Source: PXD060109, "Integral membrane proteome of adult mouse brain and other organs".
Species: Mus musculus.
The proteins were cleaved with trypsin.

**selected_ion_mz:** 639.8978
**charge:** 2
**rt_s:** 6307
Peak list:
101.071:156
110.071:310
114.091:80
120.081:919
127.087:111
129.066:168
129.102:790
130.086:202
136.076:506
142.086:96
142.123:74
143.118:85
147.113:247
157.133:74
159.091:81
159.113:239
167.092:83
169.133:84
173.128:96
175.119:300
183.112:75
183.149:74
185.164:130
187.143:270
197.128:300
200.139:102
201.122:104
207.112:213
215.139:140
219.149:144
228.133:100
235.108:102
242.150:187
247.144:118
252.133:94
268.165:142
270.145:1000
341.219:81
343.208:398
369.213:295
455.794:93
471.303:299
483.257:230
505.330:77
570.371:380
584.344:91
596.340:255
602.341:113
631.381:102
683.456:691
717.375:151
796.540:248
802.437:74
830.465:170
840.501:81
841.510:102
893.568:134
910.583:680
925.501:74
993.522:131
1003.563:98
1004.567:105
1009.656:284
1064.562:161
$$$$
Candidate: (+27.99)-LQVNILVKPAR - probable, 90%
Modified residues: formylation on the N-terminus
Formula: C58H103N17O15
Calculated monoisotopic mass: 1277.7820 Da
Precursor error: -0.7 ppm
Intensity explained: 46%
Protein match: Platelet glycoprotein 4 (Cd36, Q08857)
Taxon: Mus musculus
Precursor neutral mass: 1277.781 Da
Residues whose order the peaks leave open: P9-A10
Fragment assignments: 101.07 = immonium Q | 114.09 = a1 | 142.09 = b1 | 175.12 = y1 | 200.14 = int. QV-CO | 228.13 = int. QV | 242.15 = a2 | 252.13 = b2-H2O | 270.15 = b2 | 341.22 = a3 | 343.21 = y3 | 369.21 = b3 | 455.79 = y8++ | 471.30 = y4 | 483.26 = b4 | 505.33 = y9++ | 570.37 = y5 | 596.34 = b5 | 631.38 = precursor-NH3++ | 683.46 = y6 | 796.54 = y7 | 910.58 = y8 | 1009.66 = y9